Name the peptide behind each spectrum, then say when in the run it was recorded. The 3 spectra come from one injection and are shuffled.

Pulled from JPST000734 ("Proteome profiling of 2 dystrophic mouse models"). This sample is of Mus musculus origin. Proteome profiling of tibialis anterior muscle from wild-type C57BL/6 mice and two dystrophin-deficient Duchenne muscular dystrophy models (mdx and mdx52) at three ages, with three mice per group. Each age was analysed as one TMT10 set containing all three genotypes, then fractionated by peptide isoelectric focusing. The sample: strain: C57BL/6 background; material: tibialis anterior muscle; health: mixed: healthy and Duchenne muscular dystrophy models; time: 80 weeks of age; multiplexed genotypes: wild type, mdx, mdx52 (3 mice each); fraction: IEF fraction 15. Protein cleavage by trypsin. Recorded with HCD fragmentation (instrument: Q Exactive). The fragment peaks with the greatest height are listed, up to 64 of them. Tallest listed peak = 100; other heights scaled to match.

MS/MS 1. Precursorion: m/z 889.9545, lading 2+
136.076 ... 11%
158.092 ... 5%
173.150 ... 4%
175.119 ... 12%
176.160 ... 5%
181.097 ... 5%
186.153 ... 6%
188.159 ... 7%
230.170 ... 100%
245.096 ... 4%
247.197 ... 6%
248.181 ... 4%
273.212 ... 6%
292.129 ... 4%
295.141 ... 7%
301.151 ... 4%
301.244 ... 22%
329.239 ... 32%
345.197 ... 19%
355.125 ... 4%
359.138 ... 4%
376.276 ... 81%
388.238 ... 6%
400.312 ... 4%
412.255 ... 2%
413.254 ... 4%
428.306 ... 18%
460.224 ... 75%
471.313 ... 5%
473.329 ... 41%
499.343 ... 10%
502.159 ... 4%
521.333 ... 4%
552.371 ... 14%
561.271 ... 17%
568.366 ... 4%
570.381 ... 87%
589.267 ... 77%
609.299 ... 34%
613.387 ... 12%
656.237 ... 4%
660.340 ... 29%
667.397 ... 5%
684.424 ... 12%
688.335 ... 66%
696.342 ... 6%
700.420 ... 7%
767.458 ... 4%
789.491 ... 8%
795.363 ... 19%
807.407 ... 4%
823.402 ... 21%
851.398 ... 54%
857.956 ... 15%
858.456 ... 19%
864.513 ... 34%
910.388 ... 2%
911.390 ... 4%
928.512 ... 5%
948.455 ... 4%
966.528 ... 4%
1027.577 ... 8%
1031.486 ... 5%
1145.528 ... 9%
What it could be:
  [+229.1629]-DDQ[+0.9840]VYPM[+15.9949]NPPK[+229.1629] (98%)
Annotation: 136.076 Imm-Y | 230.170 intact tag | 245.096 int. PM[+15.9949] | 345.197 b_1 | 359.138 int. PM[+15.9949]N | 376.276 y_1 | 460.224 b_2 | 473.329 y_2 | 552.371 y_3-H2O | 561.271 a_3 | 570.381 y_3 | 589.267 b_3 | 660.340 y_9^2+ | 667.397 y_4-NH3 | 684.424 y_4 | 688.335 b_4 | 767.458 y_5-CH4SO | 823.402 a_5 | 851.398 b_5 | 857.956 precursor-CH4SO^2+ | 858.456 precursor-CH4SO^2+ isotope | 864.513 y_6-CH4SO | 928.512 y_6 | 948.455 b_6 | 1027.577 y_7-CH4SO | 1031.486 b_7-CH4SO | 1145.528 b_8-CH4SO
Retention time: 32.9 min

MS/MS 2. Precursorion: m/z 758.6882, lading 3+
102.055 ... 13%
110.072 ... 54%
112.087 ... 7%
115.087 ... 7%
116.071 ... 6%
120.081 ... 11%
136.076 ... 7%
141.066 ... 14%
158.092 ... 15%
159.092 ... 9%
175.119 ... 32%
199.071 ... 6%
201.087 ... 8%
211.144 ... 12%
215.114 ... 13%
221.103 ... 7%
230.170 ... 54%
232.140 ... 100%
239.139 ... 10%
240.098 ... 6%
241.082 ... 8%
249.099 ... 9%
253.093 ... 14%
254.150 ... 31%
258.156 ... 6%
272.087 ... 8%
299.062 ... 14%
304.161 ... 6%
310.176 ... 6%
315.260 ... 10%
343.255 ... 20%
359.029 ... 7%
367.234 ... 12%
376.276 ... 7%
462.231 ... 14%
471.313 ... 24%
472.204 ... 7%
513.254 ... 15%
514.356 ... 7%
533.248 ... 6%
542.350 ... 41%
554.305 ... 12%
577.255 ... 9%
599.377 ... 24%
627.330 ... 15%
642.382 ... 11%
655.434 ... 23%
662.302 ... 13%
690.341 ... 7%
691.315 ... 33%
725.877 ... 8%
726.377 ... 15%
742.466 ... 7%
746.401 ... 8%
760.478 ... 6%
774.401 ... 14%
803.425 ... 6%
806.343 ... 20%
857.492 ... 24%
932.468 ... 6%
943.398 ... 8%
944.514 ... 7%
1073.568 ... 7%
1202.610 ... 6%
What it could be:
  [+229.1629]-IQALSDSEEEHDSAWDGR (99%)
Annotation: 102.055 Imm-E | 110.072 Imm-H | 112.087 Imm-R-NH3 | 158.092 y_1-NH3 | 159.092 Imm-W | 175.119 y_1 | 215.114 y_2-NH3 | 230.170 intact tag | 232.140 y_2 | 253.093 int. HD | 315.260 a_1 | 343.255 b_1 | 471.313 b_2 | 472.204 y_8^2+ | 514.356 a_3 | 533.248 y_4 | 542.350 b_3 | 655.434 b_4 | 691.315 y_6 | 742.466 b_5 | 806.343 y_7 | 857.492 b_6 | 943.398 y_8 | 1073.568 b_8 | 1202.610 b_9
Retention time: 38.3 min

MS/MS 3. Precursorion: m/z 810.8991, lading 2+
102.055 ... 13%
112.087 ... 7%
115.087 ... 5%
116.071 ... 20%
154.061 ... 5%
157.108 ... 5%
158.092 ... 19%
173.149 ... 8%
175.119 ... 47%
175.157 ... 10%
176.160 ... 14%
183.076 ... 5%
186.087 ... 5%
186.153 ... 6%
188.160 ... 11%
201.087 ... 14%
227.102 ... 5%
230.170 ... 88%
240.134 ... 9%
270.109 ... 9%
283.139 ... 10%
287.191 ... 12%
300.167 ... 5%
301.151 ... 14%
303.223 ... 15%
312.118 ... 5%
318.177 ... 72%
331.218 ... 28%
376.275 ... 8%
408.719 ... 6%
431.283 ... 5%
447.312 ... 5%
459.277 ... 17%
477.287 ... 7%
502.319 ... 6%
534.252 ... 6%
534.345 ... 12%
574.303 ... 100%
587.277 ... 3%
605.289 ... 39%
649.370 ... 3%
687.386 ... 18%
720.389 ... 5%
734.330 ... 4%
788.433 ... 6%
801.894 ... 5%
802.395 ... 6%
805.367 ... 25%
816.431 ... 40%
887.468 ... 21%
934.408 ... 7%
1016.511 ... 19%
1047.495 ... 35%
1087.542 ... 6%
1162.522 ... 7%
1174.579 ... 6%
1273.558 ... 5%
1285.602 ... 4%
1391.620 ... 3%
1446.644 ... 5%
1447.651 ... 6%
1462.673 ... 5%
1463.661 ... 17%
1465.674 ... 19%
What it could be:
  [+229.1629]-TQDIEAEASEE[+14.0157]R (90%)
Annotation: 102.055 Imm-E | 112.087 Imm-R-NH3 | 157.108 y_1-H2O | 158.092 y_1-NH3 | 175.119 y_1 | 183.076 int. EA-H2O | 201.087 int. EA | 230.170 intact tag | 300.167 y_2-H2O | 301.151 y_2-NH3 | 303.223 a_1 | 318.177 y_2 | 331.218 b_1 | 431.283 a_2 | 459.277 b_2 | 534.252 y_4 | 574.303 b_3 | 587.277 y_5-H2O | 605.289 y_5 | 687.386 b_4 | 734.330 y_6 | 788.433 a_5 | 801.894 precursor-H2O^2+ | 802.395 precursor-H2O^2+ isotope | 805.367 y_7 | 816.431 b_5 | 887.468 b_6 | 934.408 y_8 | 1016.511 b_7 | 1047.495 y_9 | 1087.542 b_8 | 1162.522 y_10 | 1174.579 b_9 | 1273.558 y_11-NH3 | 1285.602 b_10-H2O
Retention time: 32.9 min